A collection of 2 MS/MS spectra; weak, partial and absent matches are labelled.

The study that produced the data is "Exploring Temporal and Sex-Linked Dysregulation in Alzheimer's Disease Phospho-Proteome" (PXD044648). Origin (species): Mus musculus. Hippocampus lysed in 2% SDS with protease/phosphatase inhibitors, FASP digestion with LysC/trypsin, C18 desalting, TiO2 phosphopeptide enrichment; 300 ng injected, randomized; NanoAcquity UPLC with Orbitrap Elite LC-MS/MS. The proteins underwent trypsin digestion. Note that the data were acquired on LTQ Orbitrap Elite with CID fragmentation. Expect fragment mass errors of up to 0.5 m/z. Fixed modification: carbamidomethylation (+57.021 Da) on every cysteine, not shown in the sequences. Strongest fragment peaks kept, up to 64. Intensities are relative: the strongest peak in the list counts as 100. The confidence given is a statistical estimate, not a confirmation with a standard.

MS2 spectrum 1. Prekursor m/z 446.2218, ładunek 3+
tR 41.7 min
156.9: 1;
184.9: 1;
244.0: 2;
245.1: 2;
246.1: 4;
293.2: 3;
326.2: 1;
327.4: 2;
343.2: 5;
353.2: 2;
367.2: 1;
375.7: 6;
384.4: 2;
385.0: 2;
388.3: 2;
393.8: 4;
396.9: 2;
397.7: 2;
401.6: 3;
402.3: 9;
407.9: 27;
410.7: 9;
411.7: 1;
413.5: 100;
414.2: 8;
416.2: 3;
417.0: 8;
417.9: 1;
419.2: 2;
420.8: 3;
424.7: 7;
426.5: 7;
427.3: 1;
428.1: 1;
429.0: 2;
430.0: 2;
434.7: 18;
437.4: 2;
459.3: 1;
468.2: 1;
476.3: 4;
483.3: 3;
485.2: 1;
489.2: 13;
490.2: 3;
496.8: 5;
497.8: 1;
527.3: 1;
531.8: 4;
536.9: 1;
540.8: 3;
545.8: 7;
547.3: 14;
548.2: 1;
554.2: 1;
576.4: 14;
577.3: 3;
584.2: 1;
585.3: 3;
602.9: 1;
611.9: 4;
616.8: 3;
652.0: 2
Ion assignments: 343.2 y7++ | 402.3 y4 | 413.5 precursor-H3PO4+++ | 424.7 b7++ | 434.7 y9-H3PO4++ | 483.3 y9++ | 489.2 y5 | 490.2 y5 13C | 547.3 y10++ | 611.9 y11++
Rank 1: NEKLS(+79.97)PVSPSAK
How sure: almost certain, 99%
Runners-up: none
Elemental formula: C54H94N15O22P; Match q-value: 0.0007; Protein's organism: Mus musculus; Measured neutral mass: 1335.644 Da

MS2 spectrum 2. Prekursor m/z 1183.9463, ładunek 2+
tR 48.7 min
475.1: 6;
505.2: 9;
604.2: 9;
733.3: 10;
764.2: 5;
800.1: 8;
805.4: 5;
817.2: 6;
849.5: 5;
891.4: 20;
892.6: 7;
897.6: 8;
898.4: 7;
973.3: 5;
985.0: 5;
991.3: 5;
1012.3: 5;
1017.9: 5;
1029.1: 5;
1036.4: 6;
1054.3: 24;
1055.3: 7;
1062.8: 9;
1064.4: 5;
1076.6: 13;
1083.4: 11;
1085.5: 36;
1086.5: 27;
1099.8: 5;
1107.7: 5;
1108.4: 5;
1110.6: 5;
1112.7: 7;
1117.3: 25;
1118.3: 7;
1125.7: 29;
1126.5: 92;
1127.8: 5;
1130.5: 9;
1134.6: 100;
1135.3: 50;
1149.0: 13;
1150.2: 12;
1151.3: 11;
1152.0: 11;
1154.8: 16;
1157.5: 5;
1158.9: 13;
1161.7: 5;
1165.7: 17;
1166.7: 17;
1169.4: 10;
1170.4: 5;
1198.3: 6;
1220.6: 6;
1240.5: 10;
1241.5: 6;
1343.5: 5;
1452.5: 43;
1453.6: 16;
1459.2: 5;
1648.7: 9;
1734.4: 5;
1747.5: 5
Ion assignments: 475.1 b5 | 505.2 y4 | 604.2 y5 | 733.3 y6 | 800.1 b8 | 817.2 b9-H3PO4 | 891.4 y8 | 892.6 y8 13C | 985.0 y19-H3PO4++ | 1012.3 b10 | 1036.4 y9-H2O | 1054.3 y9 | 1055.3 y9 13C | 1062.8 y20++ | 1134.6 precursor-H3PO4++ | 1169.4 y10 | 1198.3 b12 | 1240.5 y11 | 1241.5 y11 13C | 1452.5 y13 | 1453.6 y13 13C
Rank 1: QDGSSS(+79.97)ASDPDADYSAEVNDEK
How sure: about even, 45%
Runners-up: QDGSSSAS(+79.97)DPDADYSAEVNDEK, less likely, 30%; QDGSS(+79.97)SASDPDADYSAEVNDEK, less likely, 10%; QDGS(+79.97)SSASDPDADYSAEVNDEK, less likely, 10%
The site of the modification is ambiguous.
Protein's organism: Mus musculus; Measured neutral mass: 2365.878 Da